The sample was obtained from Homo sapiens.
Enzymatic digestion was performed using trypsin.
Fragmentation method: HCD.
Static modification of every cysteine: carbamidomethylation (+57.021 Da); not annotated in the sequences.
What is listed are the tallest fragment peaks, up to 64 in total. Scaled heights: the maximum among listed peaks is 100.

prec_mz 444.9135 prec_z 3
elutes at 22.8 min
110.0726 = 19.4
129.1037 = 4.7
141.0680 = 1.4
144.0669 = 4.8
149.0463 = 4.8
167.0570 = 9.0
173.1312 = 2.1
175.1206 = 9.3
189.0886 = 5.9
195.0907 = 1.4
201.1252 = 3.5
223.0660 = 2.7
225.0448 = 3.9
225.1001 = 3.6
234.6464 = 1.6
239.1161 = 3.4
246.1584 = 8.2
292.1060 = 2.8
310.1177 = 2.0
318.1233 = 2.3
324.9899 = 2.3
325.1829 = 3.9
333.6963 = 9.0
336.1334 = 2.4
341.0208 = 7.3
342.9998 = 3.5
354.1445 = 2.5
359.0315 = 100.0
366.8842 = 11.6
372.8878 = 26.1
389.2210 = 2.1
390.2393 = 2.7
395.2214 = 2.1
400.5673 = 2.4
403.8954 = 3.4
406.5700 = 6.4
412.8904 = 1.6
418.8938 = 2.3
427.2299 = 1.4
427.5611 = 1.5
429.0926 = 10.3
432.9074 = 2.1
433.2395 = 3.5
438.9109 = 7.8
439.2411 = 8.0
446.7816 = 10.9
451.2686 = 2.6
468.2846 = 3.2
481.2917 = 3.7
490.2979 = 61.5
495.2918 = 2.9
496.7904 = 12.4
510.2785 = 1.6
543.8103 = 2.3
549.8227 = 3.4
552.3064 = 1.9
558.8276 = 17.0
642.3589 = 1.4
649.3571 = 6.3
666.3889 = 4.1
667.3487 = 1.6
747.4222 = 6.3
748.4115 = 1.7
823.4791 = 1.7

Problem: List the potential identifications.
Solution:
1. DTHSLLPTHRR, probability 0.99

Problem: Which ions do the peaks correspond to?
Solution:
- 110.0726: Imm-H
- 175.1206: y1
- 189.0886: a2
- 234.6464: y3++
- 325.1829: y5-NH3++
- 333.6963: y5++
- 336.1334: b3-H2O
- 354.1445: b3
- 372.8878: y9+++
- 390.2393: y6++
- 395.2214: internal-THR
- 406.5700: y10+++
- 438.9109: p-H2O+++
- 439.2411: p-NH3+++
- 446.7816: y7++
- 451.2686: internal-HSLL
- 468.2846: y3
- 481.2917: y8-H2O++
- 490.2979: y8++
- 549.8227: y9-H2O++
- 552.3064: y4-NH3
- 558.8276: y9++
- 649.3571: y5-NH3
- 666.3889: y5
- 667.3487: b6